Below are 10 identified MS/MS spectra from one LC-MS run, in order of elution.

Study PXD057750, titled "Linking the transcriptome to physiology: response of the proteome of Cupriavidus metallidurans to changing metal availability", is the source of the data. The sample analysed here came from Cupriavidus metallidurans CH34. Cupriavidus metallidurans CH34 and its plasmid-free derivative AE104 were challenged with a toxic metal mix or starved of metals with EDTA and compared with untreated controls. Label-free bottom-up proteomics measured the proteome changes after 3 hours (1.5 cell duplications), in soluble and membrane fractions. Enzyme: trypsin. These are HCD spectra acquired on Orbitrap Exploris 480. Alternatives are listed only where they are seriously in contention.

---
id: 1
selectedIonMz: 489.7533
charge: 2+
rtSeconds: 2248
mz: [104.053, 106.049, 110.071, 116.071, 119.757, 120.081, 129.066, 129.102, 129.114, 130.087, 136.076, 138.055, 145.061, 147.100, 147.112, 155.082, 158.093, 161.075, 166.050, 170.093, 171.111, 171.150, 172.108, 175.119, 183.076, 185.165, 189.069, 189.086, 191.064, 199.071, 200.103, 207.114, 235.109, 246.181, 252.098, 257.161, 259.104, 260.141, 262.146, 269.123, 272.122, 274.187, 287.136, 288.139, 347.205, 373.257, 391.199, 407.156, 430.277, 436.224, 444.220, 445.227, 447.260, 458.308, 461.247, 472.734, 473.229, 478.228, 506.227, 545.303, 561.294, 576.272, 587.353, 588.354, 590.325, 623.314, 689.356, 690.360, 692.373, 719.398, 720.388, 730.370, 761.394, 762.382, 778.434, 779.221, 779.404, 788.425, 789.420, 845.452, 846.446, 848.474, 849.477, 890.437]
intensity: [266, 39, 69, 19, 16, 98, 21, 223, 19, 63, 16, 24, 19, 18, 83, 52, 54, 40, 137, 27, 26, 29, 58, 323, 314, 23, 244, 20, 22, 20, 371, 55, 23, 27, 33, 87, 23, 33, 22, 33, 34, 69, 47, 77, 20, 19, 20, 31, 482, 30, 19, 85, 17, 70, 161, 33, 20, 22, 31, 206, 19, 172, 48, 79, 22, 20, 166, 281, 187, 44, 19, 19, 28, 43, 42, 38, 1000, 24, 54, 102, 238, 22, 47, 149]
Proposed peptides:
#1 AQSFN(deam)GVVR (prob. 99%)
Modified residues: deamidation on N5; Molecular formula: C42H67N13O14; Theoretical neutral mass: 977.4930 Da; Bond coverage: 7 of 8; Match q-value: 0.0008
Peak annotations: 120.081 (immonium F) | 129.114 (immonium R) | 158.093 (y1-NH3) | 172.108 (a2) | 175.119 (y1) | 183.076 (b2-NH3) | 200.103 (b2) | 207.114 (internal-SF-CO) | 235.109 (internal-SF) | 257.161 (y2-NH3) | 269.123 (b3-H2O) | 272.122 (internal-N(deam)GV) | 274.187 (y2) | 287.136 (b3) | 373.257 (y3) | 407.156 (internal-SFN(deam)G) | 430.277 (y4) | 445.227 (y8-H2O 2+) | 545.303 (y5) | 692.373 (y6) | 761.394 (y7-H2O) | 762.382 (y7-NH3) | 779.404 (y7) | 890.437 (y8-NH3)

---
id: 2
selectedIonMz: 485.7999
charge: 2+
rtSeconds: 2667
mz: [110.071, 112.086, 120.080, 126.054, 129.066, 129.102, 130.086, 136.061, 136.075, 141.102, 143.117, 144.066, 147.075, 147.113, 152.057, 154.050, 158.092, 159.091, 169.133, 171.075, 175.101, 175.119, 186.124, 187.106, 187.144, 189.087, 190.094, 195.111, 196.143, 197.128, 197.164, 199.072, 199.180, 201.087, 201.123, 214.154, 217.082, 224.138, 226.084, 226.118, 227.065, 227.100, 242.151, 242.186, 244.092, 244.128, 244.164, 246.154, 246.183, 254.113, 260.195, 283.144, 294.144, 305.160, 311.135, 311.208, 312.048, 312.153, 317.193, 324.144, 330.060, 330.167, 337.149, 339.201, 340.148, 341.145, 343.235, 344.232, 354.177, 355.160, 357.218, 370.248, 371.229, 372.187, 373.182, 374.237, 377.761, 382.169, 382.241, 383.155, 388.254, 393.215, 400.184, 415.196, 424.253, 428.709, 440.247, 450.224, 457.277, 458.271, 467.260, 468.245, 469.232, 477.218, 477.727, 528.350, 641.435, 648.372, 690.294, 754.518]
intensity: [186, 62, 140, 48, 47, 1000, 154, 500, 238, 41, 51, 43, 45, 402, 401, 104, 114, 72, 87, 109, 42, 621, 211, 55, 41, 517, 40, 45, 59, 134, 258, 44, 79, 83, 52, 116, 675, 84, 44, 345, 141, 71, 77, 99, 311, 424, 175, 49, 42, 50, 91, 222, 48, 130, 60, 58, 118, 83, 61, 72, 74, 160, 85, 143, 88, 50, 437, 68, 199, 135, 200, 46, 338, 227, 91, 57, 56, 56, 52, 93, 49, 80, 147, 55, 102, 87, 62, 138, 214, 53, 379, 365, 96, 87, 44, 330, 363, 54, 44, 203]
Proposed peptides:
#1 SELLGKPVK (prob. 99%)
Modified residues: none; Molecular formula: C44H79N11O13; Theoretical neutral mass: 969.5859 Da; Bond coverage: 6 of 8; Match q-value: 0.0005
Peak annotations: 129.102 (y1-H2O) | 130.086 (y1-NH3) | 147.113 (y1) | 189.087 (a2) | 199.072 (b2-H2O) | 217.082 (b2) | 246.183 (y2) | 312.153 (b3-H2O) | 330.167 (b3) | 343.235 (y3) | 377.761 (y7 2+) | 528.350 (y5) | 641.435 (y6) | 754.518 (y7)

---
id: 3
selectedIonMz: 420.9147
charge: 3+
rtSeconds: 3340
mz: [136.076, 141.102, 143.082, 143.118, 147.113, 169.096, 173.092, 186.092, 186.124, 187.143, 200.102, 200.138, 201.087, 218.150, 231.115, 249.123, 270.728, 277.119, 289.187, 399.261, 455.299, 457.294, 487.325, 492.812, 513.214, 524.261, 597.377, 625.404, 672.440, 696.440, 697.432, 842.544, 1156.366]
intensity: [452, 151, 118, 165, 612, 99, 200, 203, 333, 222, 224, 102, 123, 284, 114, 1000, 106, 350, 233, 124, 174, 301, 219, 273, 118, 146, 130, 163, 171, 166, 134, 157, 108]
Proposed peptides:
#1 FEAAGLK(cam)VVAAK (prob. 90%)
Modified residues: carbamidomethylation on K7; Molecular formula: C58H97N15O16; Theoretical neutral mass: 1259.7238 Da; Bond coverage: 8 of 11; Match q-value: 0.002
Peak annotations: 143.082 (internal-AA) | 147.113 (y1) | 173.092 (internal-EA-CO) | 200.102 (internal-AAG) | 200.138 (y2-H2O) | 201.087 (internal-EA) | 218.150 (y2) | 249.123 (a2) | 277.119 (b2) | 289.187 (y3) | 455.299 (internal-GLK(cam)V) | 457.294 (y9 2+) | 487.325 (y5) | 492.812 (y10 2+) | 672.440 (y6) | 842.544 (y8)

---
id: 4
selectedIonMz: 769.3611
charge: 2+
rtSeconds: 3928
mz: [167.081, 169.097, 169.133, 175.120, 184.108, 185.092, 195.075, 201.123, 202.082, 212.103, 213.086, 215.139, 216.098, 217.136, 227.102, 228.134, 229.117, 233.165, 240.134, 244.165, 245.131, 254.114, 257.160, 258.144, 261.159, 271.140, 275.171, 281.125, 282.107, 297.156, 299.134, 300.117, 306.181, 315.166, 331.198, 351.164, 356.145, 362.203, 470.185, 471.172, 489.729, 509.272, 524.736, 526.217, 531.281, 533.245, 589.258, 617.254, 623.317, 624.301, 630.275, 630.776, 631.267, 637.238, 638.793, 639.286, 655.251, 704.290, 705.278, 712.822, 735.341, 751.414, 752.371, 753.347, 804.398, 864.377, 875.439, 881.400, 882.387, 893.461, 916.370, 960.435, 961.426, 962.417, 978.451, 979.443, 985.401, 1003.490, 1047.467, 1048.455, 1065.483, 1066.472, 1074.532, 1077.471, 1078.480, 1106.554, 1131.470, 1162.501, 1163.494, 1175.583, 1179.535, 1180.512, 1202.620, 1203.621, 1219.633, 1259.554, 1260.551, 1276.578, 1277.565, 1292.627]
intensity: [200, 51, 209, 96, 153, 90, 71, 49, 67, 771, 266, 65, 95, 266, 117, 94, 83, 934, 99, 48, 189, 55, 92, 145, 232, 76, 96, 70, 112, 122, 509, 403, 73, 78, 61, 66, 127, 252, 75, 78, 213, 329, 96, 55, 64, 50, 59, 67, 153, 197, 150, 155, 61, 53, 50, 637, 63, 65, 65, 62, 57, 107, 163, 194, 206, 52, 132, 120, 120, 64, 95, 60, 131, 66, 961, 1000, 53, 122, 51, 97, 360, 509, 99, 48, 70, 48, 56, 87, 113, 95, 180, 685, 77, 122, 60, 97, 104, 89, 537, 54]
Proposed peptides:
#1 IFPN(deam)SPEENFSQK (prob. 85%)
#2 IFPNSPEEN(deam)FSQK (prob. 15%)
Modified residues: deamidation on N4; Molecular formula: C69H100N16O24; Theoretical neutral mass: 1536.7096 Da; Bond coverage: 10 of 12
Peak annotations (best match): 167.081 (internal-SP-H2O) | 185.092 (internal-SP) | 213.086 (internal-PN(deam)) | 216.098 (internal-SQ) | 227.102 (internal-PE) | 233.165 (a2) | 257.160 (y2-H2O) | 258.144 (y2-NH3) | 261.159 (b2) | 275.171 (y2) | 282.107 (internal-PN(deam)S-H2O) | 300.117 (internal-PN(deam)S) | 356.145 (internal-PEE) | 362.203 (y3) | 470.185 (internal-PEEN) | 489.729 (y8 2+) | 509.272 (y4) | 524.736 (y9-NH3 2+) | 526.217 (internal-PN(deam)SPE) | 533.245 (y9 2+) | 617.254 (internal-PEENF) | 623.317 (y5) | 630.275 (y11-H2O 2+) | 630.776 (y11-NH3 2+) | 639.286 (y11 2+) | 704.290 (internal-PEENFS) | 712.822 (y12 2+) | 864.377 (y7-NH3) | 881.400 (y7) | 960.435 (y8-H2O) | 961.426 (y8-NH3) | 978.451 (y8) | 1047.467 (y9-H2O) | 1048.455 (y9-NH3) | 1065.483 (y9) | 1162.501 (y10-H2O) | 1163.494 (y10-NH3) | 1180.512 (y10) | 1259.554 (y11-H2O) | 1260.551 (y11-H2O M+1) | 1277.565 (y11)

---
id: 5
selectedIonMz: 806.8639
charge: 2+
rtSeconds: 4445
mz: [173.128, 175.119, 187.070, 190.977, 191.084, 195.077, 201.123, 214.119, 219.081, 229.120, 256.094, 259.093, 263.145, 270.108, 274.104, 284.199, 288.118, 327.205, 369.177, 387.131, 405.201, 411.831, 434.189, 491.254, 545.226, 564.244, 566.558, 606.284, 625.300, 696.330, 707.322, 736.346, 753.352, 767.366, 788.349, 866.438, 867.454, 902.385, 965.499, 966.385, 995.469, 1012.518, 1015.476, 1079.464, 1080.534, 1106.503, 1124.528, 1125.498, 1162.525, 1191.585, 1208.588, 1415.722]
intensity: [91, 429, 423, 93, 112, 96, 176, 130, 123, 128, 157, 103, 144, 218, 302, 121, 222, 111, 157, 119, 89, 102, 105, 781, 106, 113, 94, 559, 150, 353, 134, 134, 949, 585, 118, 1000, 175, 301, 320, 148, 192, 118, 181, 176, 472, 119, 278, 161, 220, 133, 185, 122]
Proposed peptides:
#1 GESMQDVIFN(deam)GSTAR (prob. 99%)
Modified residues: deamidation on N10; Molecular formula: C66H105N19O26S; Theoretical neutral mass: 1611.7199 Da; Bond coverage: 10 of 14; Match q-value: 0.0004
Peak annotations: 175.119 (y1) | 187.070 (b2) | 191.084 (internal-SM-CO) | 219.081 (internal-SM) | 256.094 (b3-H2O) | 274.104 (b3) | 387.131 (b4-H2O) | 491.254 (y5) | 606.284 (y6) | 753.352 (y7) | 866.438 (y8) | 965.499 (y9) | 1080.534 (y10) | 1208.588 (y11)

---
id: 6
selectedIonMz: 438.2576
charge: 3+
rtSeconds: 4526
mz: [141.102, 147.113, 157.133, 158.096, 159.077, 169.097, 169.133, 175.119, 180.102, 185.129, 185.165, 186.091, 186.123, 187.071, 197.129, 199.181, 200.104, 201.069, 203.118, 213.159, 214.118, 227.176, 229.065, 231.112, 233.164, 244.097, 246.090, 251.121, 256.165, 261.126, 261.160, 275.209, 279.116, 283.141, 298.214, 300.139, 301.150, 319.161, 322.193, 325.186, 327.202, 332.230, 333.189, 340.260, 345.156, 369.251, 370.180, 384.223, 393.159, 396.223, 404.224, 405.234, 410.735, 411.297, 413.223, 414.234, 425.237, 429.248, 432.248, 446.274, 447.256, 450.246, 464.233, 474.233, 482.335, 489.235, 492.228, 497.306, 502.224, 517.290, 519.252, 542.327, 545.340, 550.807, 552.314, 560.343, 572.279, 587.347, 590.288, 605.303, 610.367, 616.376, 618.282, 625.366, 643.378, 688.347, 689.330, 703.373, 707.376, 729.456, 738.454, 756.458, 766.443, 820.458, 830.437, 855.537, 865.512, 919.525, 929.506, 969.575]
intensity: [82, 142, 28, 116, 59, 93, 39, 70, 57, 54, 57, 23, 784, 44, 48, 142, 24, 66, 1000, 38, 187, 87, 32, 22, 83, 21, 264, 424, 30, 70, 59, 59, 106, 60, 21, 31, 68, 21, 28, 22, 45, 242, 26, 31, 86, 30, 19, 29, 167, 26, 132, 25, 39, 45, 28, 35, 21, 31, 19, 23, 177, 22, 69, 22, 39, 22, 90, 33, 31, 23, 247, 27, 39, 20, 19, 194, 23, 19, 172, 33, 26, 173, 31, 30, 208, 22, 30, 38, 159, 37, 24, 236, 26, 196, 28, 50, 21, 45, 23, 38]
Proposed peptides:
#1 LIIAAQLAN(deam)GTAR (prob. 98%)
Modified residues: deamidation on N9; Molecular formula: C57H101N17O18; Theoretical neutral mass: 1311.7510 Da; Bond coverage: 9 of 12; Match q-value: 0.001
Peak annotations: 175.119 (y1) | 199.181 (a2) | 227.176 (b2) | 340.260 (b3) | 404.224 (y4) | 411.297 (b4) | 482.335 (b5) | 502.224 (y5-NH3) | 519.252 (y5) | 572.279 (y6-H2O) | 590.288 (y6) | 703.373 (y7)

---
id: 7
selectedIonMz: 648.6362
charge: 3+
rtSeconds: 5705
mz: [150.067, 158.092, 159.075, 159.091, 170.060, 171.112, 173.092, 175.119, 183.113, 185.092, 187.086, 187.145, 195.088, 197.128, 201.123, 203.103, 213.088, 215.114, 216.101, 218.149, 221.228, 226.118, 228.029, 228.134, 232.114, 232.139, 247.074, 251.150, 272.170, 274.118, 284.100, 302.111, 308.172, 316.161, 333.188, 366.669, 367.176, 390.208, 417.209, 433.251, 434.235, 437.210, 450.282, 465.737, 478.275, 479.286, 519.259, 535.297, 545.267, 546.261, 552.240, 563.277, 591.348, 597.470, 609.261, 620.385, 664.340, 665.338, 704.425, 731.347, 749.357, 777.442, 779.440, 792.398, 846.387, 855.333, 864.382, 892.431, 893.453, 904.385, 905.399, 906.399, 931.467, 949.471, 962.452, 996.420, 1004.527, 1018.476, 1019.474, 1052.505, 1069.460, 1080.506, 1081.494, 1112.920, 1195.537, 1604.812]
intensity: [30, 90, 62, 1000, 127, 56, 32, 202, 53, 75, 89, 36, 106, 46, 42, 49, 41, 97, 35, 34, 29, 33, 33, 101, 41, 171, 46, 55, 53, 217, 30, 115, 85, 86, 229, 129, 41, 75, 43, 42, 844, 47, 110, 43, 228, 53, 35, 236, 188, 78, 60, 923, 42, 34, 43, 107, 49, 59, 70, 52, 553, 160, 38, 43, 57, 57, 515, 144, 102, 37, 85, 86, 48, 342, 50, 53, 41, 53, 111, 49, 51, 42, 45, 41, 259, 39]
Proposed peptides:
#1 GGLLHGIEN(deam)GMDWETTGR (prob. 95%)
Modified residues: deamidation on N9; Molecular formula: C82H126N24O29S; Theoretical neutral mass: 1942.8843 Da; Bond coverage: 11 of 17; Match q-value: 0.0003
Peak annotations: 158.092 (y1-NH3) | 159.075 (internal-TG) | 159.091 (immonium W) | 171.112 (internal-GL) | 175.119 (y1) | 185.092 (internal-TT-H2O) | 195.088 (internal-HG) | 203.103 (internal-TT) | 215.114 (y2-NH3) | 228.134 (b3) | 232.139 (y2) | 247.074 (internal-MD) | 251.150 (internal-LH) | 274.118 (internal-DW-CO) | 302.111 (internal-DW) | 308.172 (internal-LHG) | 316.161 (y3-NH3) | 333.188 (y3) | 366.669 (y6-NH3 2+) | 417.209 (y4-NH3) | 434.235 (y4) | 437.210 (internal-HGIE) | 450.282 (a5) | 478.275 (b5) | 535.297 (b6) | 545.267 (y5-H2O) | 563.277 (y5) | 731.347 (y6-H2O) | 749.357 (y6) | 864.382 (y7) | 931.467 (b10-H2O) | 949.471 (b10) | 1080.506 (b11) | 1195.537 (b12)

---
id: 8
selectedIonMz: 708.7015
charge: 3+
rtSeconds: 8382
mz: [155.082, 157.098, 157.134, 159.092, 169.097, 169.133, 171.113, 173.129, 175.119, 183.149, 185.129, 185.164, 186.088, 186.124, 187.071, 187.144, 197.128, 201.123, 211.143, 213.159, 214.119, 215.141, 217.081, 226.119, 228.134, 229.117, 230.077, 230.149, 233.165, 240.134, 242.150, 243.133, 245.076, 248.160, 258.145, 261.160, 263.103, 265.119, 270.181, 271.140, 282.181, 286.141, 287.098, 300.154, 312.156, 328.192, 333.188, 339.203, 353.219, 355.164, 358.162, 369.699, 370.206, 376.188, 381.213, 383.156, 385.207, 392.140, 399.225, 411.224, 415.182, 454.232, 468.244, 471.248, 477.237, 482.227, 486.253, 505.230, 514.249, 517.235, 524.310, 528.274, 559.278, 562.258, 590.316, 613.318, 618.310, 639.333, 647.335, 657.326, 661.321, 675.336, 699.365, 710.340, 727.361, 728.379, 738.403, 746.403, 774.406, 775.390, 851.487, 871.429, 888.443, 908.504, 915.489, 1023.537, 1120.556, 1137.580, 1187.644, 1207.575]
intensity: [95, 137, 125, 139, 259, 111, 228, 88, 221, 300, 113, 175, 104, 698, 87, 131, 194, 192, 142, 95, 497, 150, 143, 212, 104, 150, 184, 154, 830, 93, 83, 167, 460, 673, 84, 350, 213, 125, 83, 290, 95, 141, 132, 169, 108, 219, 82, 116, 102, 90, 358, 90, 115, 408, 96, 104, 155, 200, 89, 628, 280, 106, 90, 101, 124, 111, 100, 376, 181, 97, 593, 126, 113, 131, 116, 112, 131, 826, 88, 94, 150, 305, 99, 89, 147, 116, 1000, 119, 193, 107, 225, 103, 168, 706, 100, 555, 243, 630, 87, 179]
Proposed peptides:
#1 LFDELGVNVNN(deam)GLVDLYTK (prob. 99%)
Modified residues: deamidation on N11; Molecular formula: C96H150N22O32; Theoretical neutral mass: 2123.0787 Da; Bond coverage: 16 of 18; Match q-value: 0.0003
Peak annotations: 157.098 (internal-GV) | 171.113 (internal-LG) | 185.164 (internal-LV-CO) | 186.124 (internal-VN-CO) | 201.123 (internal-DL-CO) | 213.159 (internal-LV) | 214.119 (internal-VN) | 215.141 (internal-EL-CO) | 217.081 (internal-DE-CO) | 229.117 (internal-DL) | 230.077 (internal-NN(deam)) | 230.149 (y2-H2O) | 233.165 (a2) | 243.133 (internal-EL) | 245.076 (internal-DE) | 248.160 (y2) | 261.160 (b2) | 263.103 (internal-FD) | 265.119 (internal-YT) | 270.181 (internal-LGV) | 271.140 (internal-GVN) | 286.141 (internal-N(deam)GL) | 287.098 (internal-NN(deam)G) | 300.154 (internal-ELG) | 358.162 (internal-DEL) | 370.206 (internal-GVNV) | 376.188 (b3) | 385.207 (internal-N(deam)GLV) | 399.225 (internal-ELGV) | 411.224 (y3) | 415.182 (internal-DELG) | 477.237 (a4) | 505.230 (b4) | 524.310 (y4) | 590.316 (a5) | 618.310 (b5) | 639.333 (y5) | 657.326 (b6-H2O) | 675.336 (b6) | 738.403 (y6) | 746.403 (a7) | 774.406 (b7) | 851.487 (y7) | 871.429 (b8-NH3) | 888.443 (b8) | 908.504 (y8) | 1023.537 (y9) | 1120.556 (y10-NH3) | 1137.580 (y10)

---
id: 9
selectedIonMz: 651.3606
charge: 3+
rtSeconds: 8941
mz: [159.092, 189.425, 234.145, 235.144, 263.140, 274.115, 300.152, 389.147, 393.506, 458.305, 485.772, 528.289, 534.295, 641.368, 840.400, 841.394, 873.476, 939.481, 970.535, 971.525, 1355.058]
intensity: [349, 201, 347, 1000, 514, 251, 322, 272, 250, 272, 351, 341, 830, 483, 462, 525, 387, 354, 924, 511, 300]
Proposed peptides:
#1 PISMVLPFPPGGSVDIVAR (prob. 90%)
Modified residues: none; Molecular formula: C90H146N22O24S; Theoretical neutral mass: 1951.0601 Da; Bond coverage: 6 of 18; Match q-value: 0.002
Peak annotations: 458.305 (y4) | 485.772 (y10 2+) | 528.289 (b5) | 534.295 (y11 2+) | 641.368 (b6) | 873.476 (y9) | 970.535 (y10)

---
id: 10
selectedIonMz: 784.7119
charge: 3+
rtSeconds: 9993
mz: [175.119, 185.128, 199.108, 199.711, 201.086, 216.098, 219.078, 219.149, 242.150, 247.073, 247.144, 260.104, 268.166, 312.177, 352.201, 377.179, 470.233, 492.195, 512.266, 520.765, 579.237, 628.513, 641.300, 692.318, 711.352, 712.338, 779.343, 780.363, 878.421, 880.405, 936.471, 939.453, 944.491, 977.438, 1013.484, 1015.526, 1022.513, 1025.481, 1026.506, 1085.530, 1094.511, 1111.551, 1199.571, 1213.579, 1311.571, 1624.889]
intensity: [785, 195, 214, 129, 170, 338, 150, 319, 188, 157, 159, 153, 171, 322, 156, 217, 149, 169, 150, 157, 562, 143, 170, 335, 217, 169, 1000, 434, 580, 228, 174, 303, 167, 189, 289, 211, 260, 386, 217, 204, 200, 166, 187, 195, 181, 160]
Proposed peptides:
#1 DMITHILDTASQFVSLSDSDR as its M+1 isotope (prob. 99%)
Modified residues: none; Molecular formula: C99H159N27O37S; Theoretical neutral mass: 2350.1111 Da; Bond coverage: 13 of 20; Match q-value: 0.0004
Peak annotations: 175.119 (y1) | 216.098 (internal-SQ) | 219.078 (a2) | 219.149 (internal-FV-CO) | 247.073 (b2) | 247.144 (internal-FV) | 377.179 (y3) | 470.233 (b8 2+) | 492.195 (y4) | 520.765 (b9 2+) | 579.237 (y5) | 692.318 (y6) | 711.352 (b6) | 779.343 (y7) | 878.421 (y8) | 939.453 (b8) | 1022.513 (b9-H2O) | 1025.481 (y9) | 1111.551 (b10)